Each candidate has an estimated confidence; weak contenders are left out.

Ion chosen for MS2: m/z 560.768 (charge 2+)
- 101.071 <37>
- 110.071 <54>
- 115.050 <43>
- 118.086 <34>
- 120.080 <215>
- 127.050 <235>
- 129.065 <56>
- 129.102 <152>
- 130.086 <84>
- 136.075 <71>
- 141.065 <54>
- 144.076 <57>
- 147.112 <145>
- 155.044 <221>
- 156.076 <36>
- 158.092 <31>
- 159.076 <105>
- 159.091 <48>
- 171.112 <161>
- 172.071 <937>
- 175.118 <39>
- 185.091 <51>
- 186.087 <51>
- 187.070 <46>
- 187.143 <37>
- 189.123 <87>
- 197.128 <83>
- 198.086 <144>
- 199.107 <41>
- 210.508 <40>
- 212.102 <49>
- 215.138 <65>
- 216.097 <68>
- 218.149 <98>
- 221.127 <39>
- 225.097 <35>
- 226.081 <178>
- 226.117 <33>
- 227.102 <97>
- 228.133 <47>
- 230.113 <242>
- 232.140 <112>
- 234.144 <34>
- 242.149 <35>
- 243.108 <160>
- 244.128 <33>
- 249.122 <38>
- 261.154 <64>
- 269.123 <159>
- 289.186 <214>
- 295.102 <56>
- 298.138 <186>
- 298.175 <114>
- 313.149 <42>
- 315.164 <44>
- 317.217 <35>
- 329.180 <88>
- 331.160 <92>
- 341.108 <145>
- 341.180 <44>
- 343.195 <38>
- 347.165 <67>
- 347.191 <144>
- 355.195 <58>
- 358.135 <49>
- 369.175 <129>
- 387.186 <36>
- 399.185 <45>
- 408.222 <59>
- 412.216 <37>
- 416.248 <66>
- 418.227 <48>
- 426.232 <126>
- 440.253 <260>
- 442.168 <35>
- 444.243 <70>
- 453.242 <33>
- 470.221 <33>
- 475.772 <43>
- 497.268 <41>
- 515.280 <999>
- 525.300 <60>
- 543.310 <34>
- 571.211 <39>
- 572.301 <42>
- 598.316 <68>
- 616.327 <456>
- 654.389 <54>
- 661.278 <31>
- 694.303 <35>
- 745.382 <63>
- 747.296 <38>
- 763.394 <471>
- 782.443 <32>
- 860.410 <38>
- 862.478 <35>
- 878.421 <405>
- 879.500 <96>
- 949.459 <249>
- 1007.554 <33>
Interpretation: GNADFTPEAAK - 99%
Mods: none
Calculated monoisotopic mass: 1119.5197 Da
Cleavages seen: 9 of 10
From protein: Death-associated protein 1-like (LOC116287174, A0A6P8GZT7)
Residues the ladder does not order: G1-N2
Ion assignments: [(120.080, "imm. F"), (129.102, "y1-H2O"), (130.086, "y1-NH3"), (144.076, "a2"), (147.112, "y1"), (155.044, "b2-NH3"), (158.092, "int NA-CO"), (159.076, "int AD-CO"), (172.071, "b2"), (186.087, "int NA"), (187.070, "int AD"), (199.107, "int TP"), (218.149, "y2"), (221.127, "int FT-CO"), (225.097, "b3-H2O"), (226.081, "b3-NH3"), (227.102, "int PE"), (243.108, "b3"), (249.122, "int FT"), (289.186, "y3"), (298.138, "int PEA"), (341.108, "b4-NH3"), (358.135, "b4"), (369.175, "int PEAA"), (399.185, "int TPEA"), (418.227, "y4"), (497.268, "y5-H2O"), (515.280, "y5"), (598.316, "y6-H2O"), (616.327, "y6"), (745.382, "y7-H2O"), (763.394, "y7"), (860.410, "y8-H2O"), (878.421, "y8"), (949.459, "y9")]
Looks chimeric with: LGAPQTHVGLK [z=2] - b2 171.112, b3 242.149, y3 317.217, y6 654.389, y7 782.443, y8 879.500, y10 1007.554

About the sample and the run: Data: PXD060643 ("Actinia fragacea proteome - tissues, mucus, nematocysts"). Source organism: Actinia fragacea. Recorded for this sample: extract: SDT buffer protein extract, trypsin digest. The enzyme used for digestion was trypsin. Instrument: Q Exactive HF.